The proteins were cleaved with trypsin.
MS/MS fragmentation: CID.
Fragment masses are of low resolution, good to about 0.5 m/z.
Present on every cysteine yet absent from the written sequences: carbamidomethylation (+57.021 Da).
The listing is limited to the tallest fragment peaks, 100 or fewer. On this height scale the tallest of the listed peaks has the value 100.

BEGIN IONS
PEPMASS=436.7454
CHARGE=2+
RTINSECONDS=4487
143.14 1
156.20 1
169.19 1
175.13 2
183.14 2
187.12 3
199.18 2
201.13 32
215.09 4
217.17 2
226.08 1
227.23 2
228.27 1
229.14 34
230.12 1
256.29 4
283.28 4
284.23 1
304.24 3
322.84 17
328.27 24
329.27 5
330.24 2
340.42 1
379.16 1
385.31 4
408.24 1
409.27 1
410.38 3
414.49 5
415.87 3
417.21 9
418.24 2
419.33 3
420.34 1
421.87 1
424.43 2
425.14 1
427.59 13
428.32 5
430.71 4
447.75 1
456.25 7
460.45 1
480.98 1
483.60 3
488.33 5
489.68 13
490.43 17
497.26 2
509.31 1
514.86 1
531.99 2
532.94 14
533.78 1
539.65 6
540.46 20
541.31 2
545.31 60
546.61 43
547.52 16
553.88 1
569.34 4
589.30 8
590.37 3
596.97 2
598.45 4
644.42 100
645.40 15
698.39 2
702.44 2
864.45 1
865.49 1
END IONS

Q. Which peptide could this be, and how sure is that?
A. {"DIVGALER": "99%"}

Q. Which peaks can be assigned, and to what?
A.
- y1, 175.13
- y2, 304.24
- y3, 417.21
- y4, 488.33
- y5, 545.31
- y6, 644.42
- y6^2+, 322.84
- b2, 229.14
- b3, 328.27
- b4, 385.31
- b5, 456.25
- b6, 569.34
- b7, 698.39
- a2, 201.13
- precursor-18^2+, 427.59
- y3 iso1, 418.24
- y6 iso1, 645.40

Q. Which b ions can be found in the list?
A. b2, b3, b4, b5, b6 and b7.